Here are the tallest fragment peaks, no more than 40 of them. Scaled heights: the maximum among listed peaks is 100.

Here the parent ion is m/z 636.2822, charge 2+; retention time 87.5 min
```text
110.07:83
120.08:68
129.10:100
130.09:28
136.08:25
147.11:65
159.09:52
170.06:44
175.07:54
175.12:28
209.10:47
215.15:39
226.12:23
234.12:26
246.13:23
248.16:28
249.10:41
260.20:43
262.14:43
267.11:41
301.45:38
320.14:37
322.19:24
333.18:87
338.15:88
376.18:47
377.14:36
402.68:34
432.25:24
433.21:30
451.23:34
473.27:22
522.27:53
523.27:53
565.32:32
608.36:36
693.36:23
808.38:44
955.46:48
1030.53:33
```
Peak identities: y1 +K at 147.11 | y2 +D at 262.14 | y3 +A at 333.18 | y4 +V at 432.25 | y6 +NF at 693.36 | y7 +D at 808.38 | y8 +F at 955.46 | y1-H2O at 129.10 | y1-NH3 at 130.09 | a2 at 175.07 | F immonium at 120.08
Proposed sequence: DSNFDNFVADK 0.99
Molecular formula: C55H78N14O21; Theoretical neutral mass: 1270.5466 Da; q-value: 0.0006

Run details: The biological source of the sample is Sus scrofa domesticus. Proteins were proteolysed with trypsin. Precursors were fragmented using HCD; instrument: Q Exactive HF.